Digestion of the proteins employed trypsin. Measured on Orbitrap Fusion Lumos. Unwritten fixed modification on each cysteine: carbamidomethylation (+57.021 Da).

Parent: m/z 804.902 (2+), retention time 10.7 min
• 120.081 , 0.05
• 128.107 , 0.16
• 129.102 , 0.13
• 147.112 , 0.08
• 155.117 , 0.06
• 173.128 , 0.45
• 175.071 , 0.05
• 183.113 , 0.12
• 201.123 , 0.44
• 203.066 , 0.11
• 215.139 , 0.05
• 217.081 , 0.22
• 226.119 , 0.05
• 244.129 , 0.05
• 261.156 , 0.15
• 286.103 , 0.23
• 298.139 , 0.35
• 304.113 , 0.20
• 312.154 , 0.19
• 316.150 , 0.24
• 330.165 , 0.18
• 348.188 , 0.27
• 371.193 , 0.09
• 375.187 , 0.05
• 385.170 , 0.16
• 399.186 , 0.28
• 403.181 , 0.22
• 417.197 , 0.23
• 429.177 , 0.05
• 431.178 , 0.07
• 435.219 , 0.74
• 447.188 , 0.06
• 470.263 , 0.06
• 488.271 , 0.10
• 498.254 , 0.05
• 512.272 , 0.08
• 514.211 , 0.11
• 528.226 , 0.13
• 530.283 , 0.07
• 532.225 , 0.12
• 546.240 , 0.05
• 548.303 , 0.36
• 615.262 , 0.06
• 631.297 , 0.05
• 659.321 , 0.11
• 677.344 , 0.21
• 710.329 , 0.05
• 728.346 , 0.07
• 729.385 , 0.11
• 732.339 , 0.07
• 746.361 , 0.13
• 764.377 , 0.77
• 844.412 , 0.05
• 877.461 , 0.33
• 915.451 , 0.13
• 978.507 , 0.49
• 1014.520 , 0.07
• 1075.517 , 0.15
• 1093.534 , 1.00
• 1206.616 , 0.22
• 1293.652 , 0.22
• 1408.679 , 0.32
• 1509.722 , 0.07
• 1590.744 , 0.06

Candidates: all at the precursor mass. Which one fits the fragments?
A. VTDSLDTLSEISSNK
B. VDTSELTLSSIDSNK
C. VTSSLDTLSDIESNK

A - VTDSLDTLSEISSNK.

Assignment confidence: near certain
Ions assigned:
y1: 147.112
y2: 261.156
y3: 348.188
y4: 435.219
y5: 548.303
y6: 677.344
y7: 764.377
y8: 877.461
y9: 978.507
y10: 1093.534
y11: 1206.616
y12: 1293.652
y13: 1408.679
y14: 1509.722
b2: 201.123
b3: 316.150
b4: 403.181
b6: 631.297
b7: 732.339
y1-H2O: 129.102
y2-NH3: 244.129
y7-H2O: 746.361
y10-H2O: 1075.517
b2-H2O: 183.113
b3-H2O: 298.139
b4-H2O: 385.170
b5-H2O: 498.254
a2: 173.128
a4: 375.187
internal SS: 175.071
internal DS: 203.066
internal TL: 215.139
internal TD: 217.081
internal TDS-H2O: 286.103
internal TDS: 304.113
internal LDT-H2O: 312.154
internal LDT: 330.165
internal TDSL: 417.197
internal DSLD: 431.178